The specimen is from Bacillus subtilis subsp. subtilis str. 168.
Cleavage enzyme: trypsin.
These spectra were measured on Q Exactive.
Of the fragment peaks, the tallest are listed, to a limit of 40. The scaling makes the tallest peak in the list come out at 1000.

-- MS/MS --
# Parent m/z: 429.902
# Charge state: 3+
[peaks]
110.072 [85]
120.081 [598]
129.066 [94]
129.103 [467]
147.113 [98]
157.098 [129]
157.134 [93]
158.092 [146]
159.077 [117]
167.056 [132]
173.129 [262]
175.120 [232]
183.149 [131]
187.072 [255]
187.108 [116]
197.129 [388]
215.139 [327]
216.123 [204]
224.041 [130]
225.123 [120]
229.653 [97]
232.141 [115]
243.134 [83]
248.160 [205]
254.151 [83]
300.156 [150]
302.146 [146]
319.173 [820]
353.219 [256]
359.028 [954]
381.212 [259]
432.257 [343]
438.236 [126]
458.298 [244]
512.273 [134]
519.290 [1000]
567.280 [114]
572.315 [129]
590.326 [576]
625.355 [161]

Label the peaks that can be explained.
{"y1 +R": 175.120, "y2 +G": 232.141, "y3 +S": 319.173, "y4 +I": 432.257, "y5 +S": 519.290, "y6 +A": 590.326, "b2 +EI": 243.134, "b3 +G": 300.156, "y1-17": 158.092, "y3-17": 302.146, "y6-18": 572.315, "b2-18": 225.123, "b4-18": 381.212, "b5-18": 438.236, "b6-18": 567.280, "a2": 215.139, "internal GV-28": 129.103, "internal GV": 157.098, "internal AS": 159.077, "internal GE": 187.072}

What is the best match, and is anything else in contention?
EIGVGEIASISGR, 99%